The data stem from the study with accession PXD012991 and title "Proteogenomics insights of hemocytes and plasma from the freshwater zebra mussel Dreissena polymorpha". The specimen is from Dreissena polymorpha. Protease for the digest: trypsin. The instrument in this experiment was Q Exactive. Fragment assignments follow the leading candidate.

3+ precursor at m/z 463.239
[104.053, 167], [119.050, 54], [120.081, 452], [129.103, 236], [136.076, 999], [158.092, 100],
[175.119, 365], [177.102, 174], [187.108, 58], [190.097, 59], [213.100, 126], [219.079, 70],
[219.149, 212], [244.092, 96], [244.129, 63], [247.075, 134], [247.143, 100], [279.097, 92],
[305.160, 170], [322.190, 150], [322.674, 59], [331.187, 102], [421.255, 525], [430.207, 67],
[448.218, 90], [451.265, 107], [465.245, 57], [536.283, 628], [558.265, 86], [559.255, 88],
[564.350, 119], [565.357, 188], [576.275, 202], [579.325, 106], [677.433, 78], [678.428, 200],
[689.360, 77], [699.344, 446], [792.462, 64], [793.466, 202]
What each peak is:
120.081,immonium F
136.076,immonium Y
158.092,y1-NH3
175.119,y1
177.102,a2
219.149,internal-VF-CO
244.092,internal-DQ
244.129,internal-KD
247.143,internal-VF
279.097,internal-YD
305.160,y2-NH3
322.190,y2
421.255,y3
430.207,b4-H2O
448.218,b4
536.283,y4
558.265,b5-H2O
559.255,b5-NH3
576.275,b5
689.360,b6
699.344,y5
Ranked matches:
- GFKDQIYDVFR	99%
PTMs: none; Molecular formula: C65H94N16O18; Bonds covered: 7 of 10; Source protein: RNA helicase (DPMN_140832, A0A9D4G8B3); Organism: Dreissena polymorpha; Observed mass: 1386.695 Da; Stretches of unproven order: G1-D4
Another precursor seems to contribute: MDILLYR (2+), giving b2 247.075, y3 451.265, y4 564.350, y5 677.433, y6 792.462